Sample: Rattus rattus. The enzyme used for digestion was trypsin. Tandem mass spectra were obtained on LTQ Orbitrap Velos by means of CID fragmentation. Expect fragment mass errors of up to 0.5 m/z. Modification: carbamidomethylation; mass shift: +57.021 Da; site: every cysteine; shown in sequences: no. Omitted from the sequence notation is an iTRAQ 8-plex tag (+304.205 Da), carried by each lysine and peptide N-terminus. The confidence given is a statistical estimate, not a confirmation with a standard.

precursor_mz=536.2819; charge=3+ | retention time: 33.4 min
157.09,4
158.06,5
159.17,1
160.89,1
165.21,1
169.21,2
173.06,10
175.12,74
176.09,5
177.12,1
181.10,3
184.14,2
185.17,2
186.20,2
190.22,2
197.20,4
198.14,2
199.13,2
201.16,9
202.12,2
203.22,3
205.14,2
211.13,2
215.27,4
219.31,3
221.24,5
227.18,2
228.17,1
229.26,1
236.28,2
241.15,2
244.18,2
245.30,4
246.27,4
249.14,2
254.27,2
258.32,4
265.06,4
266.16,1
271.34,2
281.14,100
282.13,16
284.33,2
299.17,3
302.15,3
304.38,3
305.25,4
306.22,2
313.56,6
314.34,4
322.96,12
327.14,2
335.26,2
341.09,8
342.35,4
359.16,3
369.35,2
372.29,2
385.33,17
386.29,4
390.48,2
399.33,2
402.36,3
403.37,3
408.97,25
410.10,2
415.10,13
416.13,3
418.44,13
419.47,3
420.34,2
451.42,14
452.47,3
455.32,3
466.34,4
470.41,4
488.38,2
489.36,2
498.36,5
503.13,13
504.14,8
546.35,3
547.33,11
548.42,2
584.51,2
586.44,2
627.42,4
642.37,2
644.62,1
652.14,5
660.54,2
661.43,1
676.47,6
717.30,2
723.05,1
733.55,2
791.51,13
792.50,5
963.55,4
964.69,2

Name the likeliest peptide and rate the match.
LEEDGDELARR
Conf.: very high, 99%

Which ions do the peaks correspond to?
ion	m/z
y1	175.12
y5++	322.96
y3-NH3	385.33
y3-NH3 13C	386.29
y3	402.36
y7++	408.97
b1	418.44
b1 13C	419.47
y8++	466.34
b2	547.33
b2 13C	548.42
b3	676.47
b4	791.51
b4 13C	792.50
b6	963.55
b6 13C	964.69